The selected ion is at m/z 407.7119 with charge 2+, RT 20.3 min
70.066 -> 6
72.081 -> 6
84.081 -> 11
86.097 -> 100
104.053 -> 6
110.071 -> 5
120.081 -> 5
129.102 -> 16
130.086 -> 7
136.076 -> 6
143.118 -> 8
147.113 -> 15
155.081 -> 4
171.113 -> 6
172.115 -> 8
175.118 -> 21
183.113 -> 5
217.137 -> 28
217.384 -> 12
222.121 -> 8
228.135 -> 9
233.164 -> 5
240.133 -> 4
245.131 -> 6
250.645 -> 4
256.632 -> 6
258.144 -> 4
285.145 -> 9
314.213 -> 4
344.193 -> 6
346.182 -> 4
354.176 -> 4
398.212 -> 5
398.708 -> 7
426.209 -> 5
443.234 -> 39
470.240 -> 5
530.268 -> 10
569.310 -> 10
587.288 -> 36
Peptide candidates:
* GGLGSPGNR, probability 0.99
Formula: C32H55N13O12
Precursor mass error: -0.1 ppm
Explained intensity: 62%
Source protein: Harmonin (Ush1c, Q9ES64)
Location: 197-205
Observed mass: 813.409 Da
Stretches of unproven order: G1-L3, G7-N8
Assignments: 175.118 [y1], 346.182 [y3], 443.234 [y4], 222.121 [y4²⁺], 530.268 [y5], 587.288 [y6], 228.135 [b3], 426.209 [y4-NH3], 256.632 [y5-H2O²⁺], 285.145 [y6-H2O²⁺], 354.176 [b5-H2O], 398.708 [p-H2O²⁺], 143.118 [GL-CO internal], 155.081 [PG internal], 171.113 [GL internal], 240.133 [LGS-H2O internal], 258.144 [LGS internal], 70.066 [immonium P], 86.097 [immonium L/I]

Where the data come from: Sample species: Mus musculus. Sample conditions: strain: C57BL/6; material: jejunum enterocytes. The digestion used trypsin. Which fragmentation method? HCD.